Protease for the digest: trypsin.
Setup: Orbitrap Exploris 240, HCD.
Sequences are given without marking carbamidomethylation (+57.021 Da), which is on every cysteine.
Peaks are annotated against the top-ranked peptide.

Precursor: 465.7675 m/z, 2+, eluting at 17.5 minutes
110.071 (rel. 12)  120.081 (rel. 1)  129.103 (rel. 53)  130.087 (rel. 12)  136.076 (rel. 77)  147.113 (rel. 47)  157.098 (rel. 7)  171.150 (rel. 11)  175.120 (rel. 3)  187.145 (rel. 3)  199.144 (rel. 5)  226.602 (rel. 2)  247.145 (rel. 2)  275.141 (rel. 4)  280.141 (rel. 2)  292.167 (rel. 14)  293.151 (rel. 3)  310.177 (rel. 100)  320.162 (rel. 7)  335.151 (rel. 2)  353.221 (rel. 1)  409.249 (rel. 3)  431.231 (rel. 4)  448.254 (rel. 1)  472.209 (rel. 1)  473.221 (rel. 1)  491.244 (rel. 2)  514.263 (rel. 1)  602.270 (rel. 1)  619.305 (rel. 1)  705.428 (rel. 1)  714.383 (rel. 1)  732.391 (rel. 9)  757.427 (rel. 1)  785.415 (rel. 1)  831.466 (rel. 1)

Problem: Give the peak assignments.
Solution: 147.113 = y1; 491.244 = y5; 619.305 = y6; 732.391 = y7; 831.466 = y8; 199.144 = b2; 129.103 = y1-H2O; 130.087 = y1-NH3; 714.383 = y7-H2O; 171.150 = a2

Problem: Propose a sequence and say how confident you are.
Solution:
#1 VVLQEGTGK (0.99)

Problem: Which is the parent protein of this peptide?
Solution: Small ribosomal subunit protein uS9c (RPS9, Q9XJ27), residues 96 to 104 (other genes whose proteins hold it: 2).

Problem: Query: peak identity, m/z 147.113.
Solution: The peak at m/z 147.113 is the ion y1, which here means the last residue (K), charge 1+.

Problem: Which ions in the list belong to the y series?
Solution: y1, y5, y6, y7 and y8.

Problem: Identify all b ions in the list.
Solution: b2.